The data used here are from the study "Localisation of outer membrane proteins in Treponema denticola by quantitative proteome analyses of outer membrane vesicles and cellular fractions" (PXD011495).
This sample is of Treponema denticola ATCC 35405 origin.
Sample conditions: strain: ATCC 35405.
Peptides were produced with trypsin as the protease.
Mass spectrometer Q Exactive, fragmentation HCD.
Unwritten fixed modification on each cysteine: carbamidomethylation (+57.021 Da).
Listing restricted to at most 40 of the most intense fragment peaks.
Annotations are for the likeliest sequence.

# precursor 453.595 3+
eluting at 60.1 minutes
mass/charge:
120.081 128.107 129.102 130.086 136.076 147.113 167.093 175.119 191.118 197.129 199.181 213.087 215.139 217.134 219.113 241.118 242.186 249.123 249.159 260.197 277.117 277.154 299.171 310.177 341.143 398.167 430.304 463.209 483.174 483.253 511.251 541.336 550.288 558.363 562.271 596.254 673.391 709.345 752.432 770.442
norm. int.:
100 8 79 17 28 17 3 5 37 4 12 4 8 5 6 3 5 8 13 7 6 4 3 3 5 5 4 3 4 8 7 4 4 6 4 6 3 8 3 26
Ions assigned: 147.113 y1, 260.197 y2, 430.304 y4, 558.363 y5, 673.391 y6, 770.442 y7, 219.113 b2, 550.288 b10++, 129.102 y1-H2O, 130.086 y1-NH3, 242.186 y2-H2O, 541.336 y5-NH3, 752.432 y7-H2O, 191.118 a2, 213.087 internal PD, 249.123 internal FE-CO, 277.117 internal FE, 299.171 internal QGL, 341.143 internal PDQ, 398.167 internal PDQG, 511.251 internal PDQGL, 120.081 F immonium
Sequence: AFELKPDQGLLK, probability 99%
PTMs: none
Elemental formula: C63H103N15O18
Calculated monoisotopic mass: 1357.7606 Da
Share of listed intensity explained: 73%
Backbone bonds with an ion: 7 of 11
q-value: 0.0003
Species: Treponema denticola
Residues whose order the peaks leave open: A1-F2, E3-K5, G9-L10